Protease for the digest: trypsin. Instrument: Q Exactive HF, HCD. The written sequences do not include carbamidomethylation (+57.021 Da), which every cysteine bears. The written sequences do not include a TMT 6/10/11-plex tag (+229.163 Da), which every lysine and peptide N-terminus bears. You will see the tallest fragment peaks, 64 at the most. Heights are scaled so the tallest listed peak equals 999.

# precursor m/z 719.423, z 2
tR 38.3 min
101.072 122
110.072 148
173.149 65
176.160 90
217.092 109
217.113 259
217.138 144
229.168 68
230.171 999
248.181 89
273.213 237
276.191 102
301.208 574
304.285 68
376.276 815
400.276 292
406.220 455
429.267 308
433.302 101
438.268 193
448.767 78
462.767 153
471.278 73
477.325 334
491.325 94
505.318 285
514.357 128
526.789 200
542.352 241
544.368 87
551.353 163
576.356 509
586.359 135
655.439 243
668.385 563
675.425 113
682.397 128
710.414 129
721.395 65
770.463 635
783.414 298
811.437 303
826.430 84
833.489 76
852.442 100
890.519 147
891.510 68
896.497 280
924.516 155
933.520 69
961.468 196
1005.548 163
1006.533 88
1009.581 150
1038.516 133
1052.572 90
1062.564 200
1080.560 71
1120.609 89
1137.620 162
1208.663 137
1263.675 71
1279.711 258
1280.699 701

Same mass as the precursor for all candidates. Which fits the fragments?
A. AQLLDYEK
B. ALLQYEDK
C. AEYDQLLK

A = AQLLDYEK. Matches among the b and y ions: 13 for A, 6 for B and 4 for C.

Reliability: 0.99
Marked peaks: {"376.276": "y1+", "505.318": "y2+", "668.385": "y3+", "783.414": "y4+", "896.497": "y5+", "1009.581": "y6+", "301.208": "b1+", "429.267": "b2+", "542.352": "b3+", "655.439": "b4+", "770.463": "b5+", "933.520": "b6+", "1062.564": "b7+", "1120.609": "y7-NH3+", "273.213": "a1+", "514.357": "a3+", "710.414": "p-H2O++", "101.072": "imm Q", "230.171": "intact tag"}
Likely interfering peptide: AVWMEDTK [z=2] - b2+ 400.276, y2+ 477.325, b3+ 586.359, y4+ 721.395, y5+ 852.442, b6+ 961.468, y6+ 1038.516